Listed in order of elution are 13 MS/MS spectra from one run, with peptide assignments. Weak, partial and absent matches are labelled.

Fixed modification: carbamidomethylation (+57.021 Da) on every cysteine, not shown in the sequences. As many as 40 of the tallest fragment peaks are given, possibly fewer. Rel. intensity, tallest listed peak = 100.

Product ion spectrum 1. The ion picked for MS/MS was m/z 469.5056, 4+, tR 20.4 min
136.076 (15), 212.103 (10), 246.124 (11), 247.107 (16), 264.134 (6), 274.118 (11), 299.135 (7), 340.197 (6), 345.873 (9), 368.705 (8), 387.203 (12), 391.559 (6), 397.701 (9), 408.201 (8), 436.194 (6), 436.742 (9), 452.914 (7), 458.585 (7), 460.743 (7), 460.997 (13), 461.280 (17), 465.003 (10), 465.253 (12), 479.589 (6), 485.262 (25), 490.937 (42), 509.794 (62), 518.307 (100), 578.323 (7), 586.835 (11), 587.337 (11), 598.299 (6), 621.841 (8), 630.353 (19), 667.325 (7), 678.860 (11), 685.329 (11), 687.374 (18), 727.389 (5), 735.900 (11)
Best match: QYLPNSHPPTVVRRPN (very likely, 90%)
Annotated peaks:
  136.076 imm(Y)
  212.103 y2-H2O
  264.134 a2
  274.118 b2-H2O
  299.135 int. PNS
  345.873 y9³⁺
  387.203 b3-H2O
  391.559 y10³⁺
  436.194 int. PNSH
  458.585 y12³⁺
  465.003 parent-H2O⁴⁺
  465.253 parent-NH3⁴⁺
  490.937 y13³⁺
  509.794 y9-NH3²⁺
  518.307 y9²⁺
  578.323 y10-NH3²⁺
  586.835 y10²⁺
  587.337 y10²⁺ M+1
  598.299 b5-H2O
  621.841 y11-NH3²⁺
  630.353 y11²⁺
  678.860 y12-NH3²⁺
  685.329 b6-H2O
  687.374 y12²⁺
  727.389 y13-NH3²⁺
  735.900 y13²⁺

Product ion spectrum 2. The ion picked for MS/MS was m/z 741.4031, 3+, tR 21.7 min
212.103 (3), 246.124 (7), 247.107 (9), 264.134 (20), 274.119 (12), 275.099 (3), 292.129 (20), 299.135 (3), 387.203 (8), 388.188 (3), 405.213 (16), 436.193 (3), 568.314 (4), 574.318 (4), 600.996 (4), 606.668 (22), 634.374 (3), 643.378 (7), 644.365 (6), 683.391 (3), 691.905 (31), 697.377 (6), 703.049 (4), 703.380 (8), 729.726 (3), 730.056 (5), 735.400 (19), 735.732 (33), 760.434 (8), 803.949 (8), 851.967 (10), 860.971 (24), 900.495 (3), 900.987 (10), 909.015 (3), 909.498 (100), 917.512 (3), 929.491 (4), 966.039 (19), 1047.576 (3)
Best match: QYLPNSHPPTVVRRPNLHP (very likely, 90%)
Annotated peaks:
  212.103 int. PN
  264.134 a2
  274.119 b2-H2O
  275.099 b2-NH3
  292.129 b2
  299.135 int. PNS
  387.203 b3-H2O
  388.188 b3-NH3
  405.213 b3
  436.193 int. PNSH
  606.668 y16³⁺
  634.374 y11-H2O²⁺
  643.378 y11²⁺
  644.365 y17³⁺
  683.391 y12-NH3²⁺
  691.905 y12²⁺
  735.400 parent-H2O³⁺
  735.732 parent-NH3³⁺
  760.434 y13²⁺
  803.949 y14²⁺
  851.967 y15-H2O²⁺
  860.971 y15²⁺
  900.495 y16-H2O²⁺
  900.987 y16-NH3²⁺
  909.498 y16²⁺
  966.039 y17²⁺
  1047.576 y18²⁺

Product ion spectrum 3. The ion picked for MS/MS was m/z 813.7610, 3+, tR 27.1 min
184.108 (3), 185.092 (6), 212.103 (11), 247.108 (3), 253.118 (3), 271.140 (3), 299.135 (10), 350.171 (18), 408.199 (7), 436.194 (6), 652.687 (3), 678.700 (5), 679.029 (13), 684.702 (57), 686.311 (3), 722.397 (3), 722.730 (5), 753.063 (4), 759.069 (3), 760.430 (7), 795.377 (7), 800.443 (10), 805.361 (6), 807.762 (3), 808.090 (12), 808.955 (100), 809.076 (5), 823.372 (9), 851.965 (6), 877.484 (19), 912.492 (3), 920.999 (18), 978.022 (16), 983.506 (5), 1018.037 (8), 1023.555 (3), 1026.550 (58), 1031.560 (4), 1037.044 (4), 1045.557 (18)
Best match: (pyro)-QYLPNSHPPTVVRRPNLHPSF (very likely, 90%)
Annotated peaks:
  184.108 int. PN-CO
  185.092 int. PS
  212.103 int. PN
  247.108 a2
  253.118 y2
  299.135 int. PNS
  350.171 y3
  436.194 int. PNSH
  684.702 y18³⁺
  686.311 b6
  722.397 y19³⁺
  722.730 y19³⁺ M+1
  760.430 y13²⁺
  795.377 a7
  800.443 y14-NH3²⁺
  805.361 b7-H2O
  807.762 parent-H2O³⁺
  808.090 parent-NH3³⁺
  808.955 y14²⁺
  823.372 b7
  877.484 y15²⁺
  912.492 y16-NH3²⁺
  920.999 y16²⁺
  978.022 y17²⁺
  1018.037 y18-NH3²⁺
  1026.550 y18²⁺
  1037.044 b18-NH3²⁺
  1045.557 b18²⁺

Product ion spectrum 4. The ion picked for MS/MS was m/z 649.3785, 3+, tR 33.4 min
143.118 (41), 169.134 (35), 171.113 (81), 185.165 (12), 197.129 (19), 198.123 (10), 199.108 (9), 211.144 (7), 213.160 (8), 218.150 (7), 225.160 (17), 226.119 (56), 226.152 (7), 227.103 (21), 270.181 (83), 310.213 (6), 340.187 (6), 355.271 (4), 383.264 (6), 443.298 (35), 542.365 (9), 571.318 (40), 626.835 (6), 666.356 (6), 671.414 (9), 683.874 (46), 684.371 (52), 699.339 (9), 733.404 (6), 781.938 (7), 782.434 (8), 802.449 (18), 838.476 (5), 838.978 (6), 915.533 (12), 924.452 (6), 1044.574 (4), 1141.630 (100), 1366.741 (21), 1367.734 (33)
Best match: AVVLPVPQPEIMEVPKAK at M+1 (very likely, 90%)
Annotated peaks:
  143.118 a2
  169.134 int. PV-CO
  171.113 b2
  185.165 int. VL-CO
  197.129 int. PV
  198.123 int. PQ-CO
  199.108 int. PE-CO
  211.144 int. LP
  213.160 int. VL
  218.150 y2
  226.119 int. PQ
  227.103 int. PE
  270.181 b3
  310.213 int. VLP
  340.187 int. PEI
  355.271 a4
  383.264 b4
  443.298 y4
  542.365 y5
  571.318 y10²⁺
  626.835 y11-NH3²⁺
  671.414 y6
  683.874 y12²⁺
  684.371 y12²⁺ M+1
  699.339 int. PEIMEV
  733.404 y13²⁺
  781.938 y14²⁺
  782.434 y14²⁺ M+1
  802.449 y7
  838.476 y15²⁺
  838.978 y15²⁺ M+1
  915.533 y8
  1044.574 y9
  1141.630 y10
  1366.741 y12
  1367.734 y12 M+1

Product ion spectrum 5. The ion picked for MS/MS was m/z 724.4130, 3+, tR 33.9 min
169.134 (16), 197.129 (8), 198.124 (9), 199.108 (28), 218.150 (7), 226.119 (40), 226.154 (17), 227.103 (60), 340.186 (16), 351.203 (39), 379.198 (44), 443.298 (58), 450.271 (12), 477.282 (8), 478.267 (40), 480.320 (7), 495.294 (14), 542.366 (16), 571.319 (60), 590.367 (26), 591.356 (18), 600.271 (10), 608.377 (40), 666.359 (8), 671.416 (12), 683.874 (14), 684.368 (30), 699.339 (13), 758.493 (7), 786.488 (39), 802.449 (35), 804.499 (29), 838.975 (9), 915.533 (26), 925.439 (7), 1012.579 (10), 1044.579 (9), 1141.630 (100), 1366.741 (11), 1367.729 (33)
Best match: QPAVVLPVPQ(deam)PEIMEVPKAK (very likely, 90%); or QPAVVLPVPQPEIMEVPKAK at M+1 (long shot, 5%)
The 1 Da shift has two readings: isotope or deamidation.
Annotated peaks (first sequence):
  169.134 int. PV-CO
  197.129 int. PV
  198.124 a2
  199.108 int. PQ(deam)-CO
  218.150 y2
  226.119 b2
  226.154 int. PK
  227.103 int. PQ(deam)
  340.186 int. PEI
  379.198 b4-NH3
  443.298 y4
  477.282 b5-H2O
  478.267 b5-NH3
  480.320 int. PAVVL
  495.294 b5
  542.366 y5
  571.319 y10²⁺
  590.367 b6-H2O
  591.356 b6-NH3
  600.271 int. PEIME
  608.377 b6
  671.416 y6
  684.368 y12²⁺
  699.339 int. PEIMEV
  786.488 b8-H2O
  802.449 y7
  804.499 b8
  838.975 y15²⁺
  915.533 y8
  1012.579 b10-H2O
  1044.579 y9
  1141.630 y10
  1367.729 y12

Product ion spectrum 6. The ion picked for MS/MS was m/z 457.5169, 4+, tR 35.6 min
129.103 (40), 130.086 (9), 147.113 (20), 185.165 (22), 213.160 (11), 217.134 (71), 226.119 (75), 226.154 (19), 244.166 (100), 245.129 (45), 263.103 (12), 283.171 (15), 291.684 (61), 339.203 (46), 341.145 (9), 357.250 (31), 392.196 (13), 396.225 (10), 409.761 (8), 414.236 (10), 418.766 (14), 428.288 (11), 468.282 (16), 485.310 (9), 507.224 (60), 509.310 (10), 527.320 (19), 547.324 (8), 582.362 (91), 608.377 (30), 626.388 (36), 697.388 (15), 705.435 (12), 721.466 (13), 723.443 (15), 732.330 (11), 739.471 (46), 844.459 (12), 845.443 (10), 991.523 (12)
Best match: VLKSPTIPFFDPQIPK (near certain, 99%)
Annotated peaks:
  129.103 y1-H2O
  130.086 y1-NH3
  147.113 y1
  185.165 a2
  213.160 b2
  217.134 int. PF-CO
  226.119 int. PQ
  226.154 y2-H2O
  244.166 y2
  245.129 int. PF
  263.103 int. FD
  283.171 y5-NH3²⁺
  291.684 y5²⁺
  339.203 int. PQI
  341.145 int. DPQ
  357.250 y3
  392.196 int. PFF
  409.761 b8-H2O²⁺
  414.236 int. KSPT
  418.766 b8²⁺
  428.288 b4
  468.282 y4-NH3
  485.310 y4
  507.224 int. PFFD
  582.362 y5
  608.377 b6-H2O
  626.388 b6
  697.388 y6
  721.466 b7-H2O
  739.471 b7
  844.459 y7
  991.523 y8

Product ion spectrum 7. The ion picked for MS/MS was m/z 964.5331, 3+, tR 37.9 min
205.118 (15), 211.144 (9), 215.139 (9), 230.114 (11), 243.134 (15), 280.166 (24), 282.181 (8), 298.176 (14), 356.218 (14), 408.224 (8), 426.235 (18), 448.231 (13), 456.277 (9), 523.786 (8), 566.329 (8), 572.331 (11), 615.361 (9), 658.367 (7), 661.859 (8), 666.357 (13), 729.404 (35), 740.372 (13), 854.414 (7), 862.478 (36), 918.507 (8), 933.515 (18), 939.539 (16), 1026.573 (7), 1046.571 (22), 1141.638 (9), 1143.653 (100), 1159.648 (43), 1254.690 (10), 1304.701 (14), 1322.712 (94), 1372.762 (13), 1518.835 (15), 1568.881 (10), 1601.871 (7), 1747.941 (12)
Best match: ELLLNPTHQIYPVTQPLAPVHNPISV at M+1 (very likely, 90%)
Annotated peaks:
  205.118 y2
  211.144 int. PL
  215.139 a2
  230.114 int. TQ
  243.134 b2
  280.166 int. PVT-H2O
  282.181 int. PLA
  298.176 int. PVT
  356.218 b3
  426.235 int. LNPT
  448.231 int. PVHN
  523.786 b9²⁺
  572.331 y11²⁺
  615.361 int. PLAPVH
  658.367 int. PVHNPI
  661.859 b11²⁺
  666.357 y6
  740.372 int. PTHQIY
  862.478 y8
  918.507 b8
  933.515 y9
  1046.571 b9
  1141.638 b10-H2O
  1143.653 y11
  1159.648 b10
  1254.690 y12-NH3
  1304.701 b11-H2O
  1322.712 b11
  1372.762 y13
  1518.835 b13
  1568.881 y15
  1601.871 b14-H2O
  1747.941 b15

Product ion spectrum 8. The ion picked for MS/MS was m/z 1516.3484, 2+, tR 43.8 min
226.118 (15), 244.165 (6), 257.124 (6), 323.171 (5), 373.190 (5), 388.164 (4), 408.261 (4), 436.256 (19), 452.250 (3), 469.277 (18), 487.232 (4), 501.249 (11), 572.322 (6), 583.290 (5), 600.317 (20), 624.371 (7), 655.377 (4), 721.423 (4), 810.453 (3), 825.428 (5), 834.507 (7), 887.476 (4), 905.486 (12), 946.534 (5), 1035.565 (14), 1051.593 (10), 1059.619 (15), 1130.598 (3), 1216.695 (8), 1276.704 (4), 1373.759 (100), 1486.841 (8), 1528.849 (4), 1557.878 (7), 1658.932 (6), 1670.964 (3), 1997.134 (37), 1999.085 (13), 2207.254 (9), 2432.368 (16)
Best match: LMQQVPQPIPQTLALPPQPLWSVPQPK (near certain, 99%)
Annotated peaks:
  226.118 int. PQ
  244.165 y2
  257.124 int. QQ
  323.171 int. PQP
  373.190 b3
  388.164 int. MQQ
  436.256 int. PQPI
  452.250 y4-NH3
  469.277 y4
  487.232 int. MQQV
  501.249 b4
  572.322 a5
  583.290 b5-NH3
  600.317 b5
  624.371 int. PQTLAL
  655.377 y6
  825.428 b7
  1035.565 b9
  1051.593 y9
  1216.695 y22²⁺
  1276.704 y11
  1373.759 y12
  1486.841 y13
  1557.878 y14
  1658.932 b15
  1670.964 y15
  1997.134 y18
  2207.254 y20
  2432.368 y22

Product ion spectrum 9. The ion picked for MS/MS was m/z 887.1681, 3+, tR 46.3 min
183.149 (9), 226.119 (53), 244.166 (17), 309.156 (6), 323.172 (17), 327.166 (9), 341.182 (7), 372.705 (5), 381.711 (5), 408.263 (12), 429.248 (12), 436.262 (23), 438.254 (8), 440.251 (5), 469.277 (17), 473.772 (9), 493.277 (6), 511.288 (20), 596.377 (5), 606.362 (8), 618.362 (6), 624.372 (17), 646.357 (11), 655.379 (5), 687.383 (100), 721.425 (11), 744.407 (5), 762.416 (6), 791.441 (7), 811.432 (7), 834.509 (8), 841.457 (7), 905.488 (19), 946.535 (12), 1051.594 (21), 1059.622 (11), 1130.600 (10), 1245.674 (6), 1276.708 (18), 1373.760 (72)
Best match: QVPQPIPQTLALPPQPLWSVPQPK (very likely, 90%)
Annotated peaks:
  226.119 int. PQ
  244.166 y2
  309.156 int. PQT-H2O
  323.172 int. PQP
  327.166 int. PQT
  440.251 int. IPQT
  469.277 y4
  511.288 int. PQTLA
  624.372 int. PQTLAL
  646.357 b6-NH3
  655.379 y6
  687.383 y12²⁺
  841.457 y7
  1051.594 y9
  1276.708 y11
  1373.760 y12

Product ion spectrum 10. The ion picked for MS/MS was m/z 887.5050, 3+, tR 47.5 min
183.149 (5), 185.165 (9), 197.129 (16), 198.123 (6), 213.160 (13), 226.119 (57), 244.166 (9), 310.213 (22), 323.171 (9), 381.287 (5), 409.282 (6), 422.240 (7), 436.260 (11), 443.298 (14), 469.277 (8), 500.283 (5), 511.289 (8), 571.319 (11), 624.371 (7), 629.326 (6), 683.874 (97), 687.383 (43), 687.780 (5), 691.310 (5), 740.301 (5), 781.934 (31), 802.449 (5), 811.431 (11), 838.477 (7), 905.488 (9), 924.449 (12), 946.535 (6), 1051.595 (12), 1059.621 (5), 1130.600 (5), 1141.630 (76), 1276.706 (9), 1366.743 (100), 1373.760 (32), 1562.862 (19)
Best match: QVPQPIPQTLALPPQPLWSVPQPK at M+1 (toss-up, 60%)
Annotated peaks:
  244.166 y2
  469.277 y4
  687.383 y12²⁺
  1051.595 y9
  1276.706 y11
  1373.760 y12

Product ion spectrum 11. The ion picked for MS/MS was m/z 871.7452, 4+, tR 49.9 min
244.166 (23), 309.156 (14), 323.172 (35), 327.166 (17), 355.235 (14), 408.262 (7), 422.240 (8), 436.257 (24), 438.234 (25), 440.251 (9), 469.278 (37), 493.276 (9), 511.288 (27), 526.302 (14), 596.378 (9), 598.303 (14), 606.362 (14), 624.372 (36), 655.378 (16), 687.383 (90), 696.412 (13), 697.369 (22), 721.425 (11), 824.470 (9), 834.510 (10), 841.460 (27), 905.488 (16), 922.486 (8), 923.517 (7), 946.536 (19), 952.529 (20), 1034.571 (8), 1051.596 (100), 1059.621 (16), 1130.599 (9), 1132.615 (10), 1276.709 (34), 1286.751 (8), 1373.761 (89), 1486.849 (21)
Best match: LLQPLMQQVPQPIPQTLALPPQPLWSVPQPK at M+1 (likely, 80%)
Annotated peaks:
  244.166 y2
  309.156 int. PQT-H2O
  323.172 int. PQP
  327.166 int. PQT
  355.235 b3
  422.240 int. VPQP
  436.257 int. PQPI
  440.251 int. IPQT
  469.278 y4
  511.288 int. PQTLA
  526.302 y9²⁺
  598.303 int. PLMQQ
  624.372 int. PQTLAL
  655.378 y6
  687.383 y12²⁺
  696.412 b6
  697.369 int. PLMQQV
  824.470 b7
  841.460 y7
  952.529 b8
  1034.571 b9-NH3
  1051.596 b9
  1276.709 b11
  1373.761 b12
  1486.849 b13

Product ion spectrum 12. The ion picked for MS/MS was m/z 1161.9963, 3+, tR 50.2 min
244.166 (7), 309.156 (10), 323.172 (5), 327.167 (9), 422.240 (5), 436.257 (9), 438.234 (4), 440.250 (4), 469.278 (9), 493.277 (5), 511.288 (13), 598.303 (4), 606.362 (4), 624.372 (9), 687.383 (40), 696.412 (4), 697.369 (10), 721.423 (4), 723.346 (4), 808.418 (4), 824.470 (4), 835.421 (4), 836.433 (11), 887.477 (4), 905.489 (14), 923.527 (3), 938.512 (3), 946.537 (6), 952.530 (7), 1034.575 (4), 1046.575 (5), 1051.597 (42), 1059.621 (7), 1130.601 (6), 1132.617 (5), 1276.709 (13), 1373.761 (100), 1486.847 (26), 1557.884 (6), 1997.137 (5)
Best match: LLQPLMQQVPQPIPQTLALPPQPLWSVPQPK at M+1 (very likely, 90%)
Annotated peaks:
  244.166 y2
  309.156 int. PQT-H2O
  323.172 int. PQP
  327.167 int. PQT
  422.240 int. VPQP
  436.257 int. PQPI
  440.250 int. IPQT
  469.278 y4
  511.288 int. PQTLA
  598.303 int. PLMQQ
  624.372 int. PQTLAL
  687.383 y12²⁺
  696.412 b6
  697.369 int. PLMQQV
  824.470 b7
  952.530 b8
  1034.575 b9-NH3
  1051.597 b9
  1276.709 b11
  1373.761 b12
  1486.847 b13
  1557.884 y14
  1997.137 b18

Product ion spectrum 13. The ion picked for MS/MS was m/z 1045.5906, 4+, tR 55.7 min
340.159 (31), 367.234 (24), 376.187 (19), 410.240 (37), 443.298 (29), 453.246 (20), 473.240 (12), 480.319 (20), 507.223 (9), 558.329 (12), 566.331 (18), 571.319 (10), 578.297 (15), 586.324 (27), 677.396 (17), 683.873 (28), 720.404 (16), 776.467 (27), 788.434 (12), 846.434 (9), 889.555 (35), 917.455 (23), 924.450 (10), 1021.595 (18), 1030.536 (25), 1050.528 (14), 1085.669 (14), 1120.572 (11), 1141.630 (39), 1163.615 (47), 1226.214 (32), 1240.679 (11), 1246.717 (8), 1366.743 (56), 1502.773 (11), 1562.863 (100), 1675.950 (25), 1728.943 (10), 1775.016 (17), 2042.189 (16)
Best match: FVEPIPYGFLPQNILPLAQPAVVLPVPQPEIMEVPKAK (very likely, 90%)
Annotated peaks:
  340.159 int. PQN
  367.234 int. PAVV
  376.187 b3
  410.240 int. PLAQ
  443.298 y4
  453.246 int. LPQN
  473.240 b4
  480.319 int. PAVVL
  558.329 a5
  566.331 int. PQNIL
  571.319 y10²⁺
  578.297 int. PYGFL
  586.324 b5
  683.873 y12²⁺
  846.434 b7
  1021.595 y19²⁺
  1050.528 b9
  1141.630 y10
  1163.615 b10
  1226.214 y23²⁺
  1366.743 y12
  1502.773 b13
  1562.863 y14
  1675.950 y15
  1728.943 b15
  1775.016 y16
  2042.189 y19

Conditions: Sample: Homo sapiens. Experimental condition: material: breast milk. The fragments were produced by HCD.